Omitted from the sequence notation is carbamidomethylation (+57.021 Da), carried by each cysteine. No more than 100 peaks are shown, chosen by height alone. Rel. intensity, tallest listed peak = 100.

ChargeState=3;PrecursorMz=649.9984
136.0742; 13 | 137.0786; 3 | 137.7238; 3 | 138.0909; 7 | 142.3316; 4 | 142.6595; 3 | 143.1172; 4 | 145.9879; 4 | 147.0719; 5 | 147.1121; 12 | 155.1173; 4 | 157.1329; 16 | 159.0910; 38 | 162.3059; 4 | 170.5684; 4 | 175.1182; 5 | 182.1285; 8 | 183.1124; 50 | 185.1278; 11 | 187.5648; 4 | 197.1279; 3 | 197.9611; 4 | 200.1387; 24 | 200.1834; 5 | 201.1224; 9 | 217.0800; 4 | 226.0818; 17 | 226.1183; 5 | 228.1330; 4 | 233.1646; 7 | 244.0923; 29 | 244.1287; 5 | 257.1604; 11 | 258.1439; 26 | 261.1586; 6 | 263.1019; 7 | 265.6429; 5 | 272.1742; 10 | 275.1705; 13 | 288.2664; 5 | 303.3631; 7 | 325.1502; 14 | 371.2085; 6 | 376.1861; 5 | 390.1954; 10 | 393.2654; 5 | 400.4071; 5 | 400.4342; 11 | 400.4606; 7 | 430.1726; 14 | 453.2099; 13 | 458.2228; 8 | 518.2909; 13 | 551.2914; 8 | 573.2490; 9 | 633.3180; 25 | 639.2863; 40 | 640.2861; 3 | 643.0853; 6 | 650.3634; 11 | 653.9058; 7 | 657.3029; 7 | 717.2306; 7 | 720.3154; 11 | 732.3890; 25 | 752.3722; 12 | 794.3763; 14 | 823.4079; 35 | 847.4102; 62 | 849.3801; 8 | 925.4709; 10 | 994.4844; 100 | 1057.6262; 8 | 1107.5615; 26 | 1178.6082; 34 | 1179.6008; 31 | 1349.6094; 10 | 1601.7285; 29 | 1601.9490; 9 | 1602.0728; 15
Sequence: QVNEWIALFDVDKDQK
How sure: confident, 99%
Runners-up: none
Elemental formula: C88H134N22O28
Calculated mass: 1946.9738 Da
Mass error: -0.2 ppm
Bonds covered: 12 of 15
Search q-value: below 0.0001
Source protein: Antigen Sm21.7 (SM21.7, P32070)
Protein positions: 41-56
Protein's organism: Schistosoma mansoni
Observed mass: 1946.973 Da
Order taken from the database: Q1-V2, N3-W5
Fragment annotation: 138.09: y2^2 | 147.11: y1 | 157.13: IA-28 internal | 159.09: imm(W) | 185.13: IA internal | 200.14: a2 | 226.08: NE-18 internal | 228.13: b2 | 233.16: LF-28 internal | 244.09: NE internal | 244.13: DK internal | 257.16: y2-18 | 258.14: y2-17 | 261.16: LF internal | 263.10: FD internal | 275.17: y2 | 325.15: b3-17 | 371.21: WIA internal | 376.19: LFD internal | 390.20: y3 | 430.17: NEW internal | 453.21: b4-18 | 458.22: DVDK internal | 518.29: y4 | 633.32: y5 | 639.29: b5-18 | 640.29: b5-18 isotope | 657.30: b5 | 732.39: y6 | 752.37: b6-18 | 823.41: b7-18 | 847.41: y7 | 994.48: y8 | 1107.56: y9 | 1178.61: y10

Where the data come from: Origin (species): Schistosoma mansoni. Conditions of this sample: material: esophageal fragment of adult worm; time: adult, 45 days after mouse infection. Protease: trypsin. The instrument in this experiment was Q Exactive HF.